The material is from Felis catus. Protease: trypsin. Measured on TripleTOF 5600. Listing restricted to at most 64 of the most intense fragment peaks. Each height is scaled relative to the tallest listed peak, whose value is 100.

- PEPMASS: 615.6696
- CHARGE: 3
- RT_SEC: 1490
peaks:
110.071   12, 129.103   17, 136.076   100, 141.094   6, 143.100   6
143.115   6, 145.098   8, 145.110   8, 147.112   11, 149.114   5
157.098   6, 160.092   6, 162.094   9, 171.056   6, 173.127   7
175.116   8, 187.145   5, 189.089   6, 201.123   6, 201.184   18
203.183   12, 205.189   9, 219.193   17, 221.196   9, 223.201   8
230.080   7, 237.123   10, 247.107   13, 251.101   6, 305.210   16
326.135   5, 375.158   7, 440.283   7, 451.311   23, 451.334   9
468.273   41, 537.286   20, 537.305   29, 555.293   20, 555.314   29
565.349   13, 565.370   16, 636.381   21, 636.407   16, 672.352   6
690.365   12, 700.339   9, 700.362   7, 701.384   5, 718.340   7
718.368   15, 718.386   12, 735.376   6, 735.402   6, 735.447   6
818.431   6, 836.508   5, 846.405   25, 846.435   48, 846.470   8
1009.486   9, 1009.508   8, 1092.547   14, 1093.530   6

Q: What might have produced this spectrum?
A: (+304.21)-YSYQYTVANK(+304.21) [99%]

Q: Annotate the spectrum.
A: Y immonium = 136.076 | int TV-CO = 173.127 | int TV = 201.123 | int SY = 251.101 | intact tag = 305.210 | a1 = 440.283 | y1 = 451.311 | b1 = 468.273 | b2-H2O = 537.305 | b2 = 555.314 | y2 = 565.370 | y3 = 636.407 | a3 = 690.365 | b3-H2O = 700.362 | b3 = 718.368 | a4 = 818.431 | y5 = 836.508 | b4 = 846.435 | b5 = 1009.486 | b6-H2O = 1092.547 | b6-NH3 = 1093.530

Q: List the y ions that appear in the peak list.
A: y1, y2, y3 and y5.

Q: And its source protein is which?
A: Endoplasmic reticulum-Golgi intermediate compartment protein (ERGIC1, A0ABI7YZG3), residues 243 to 252.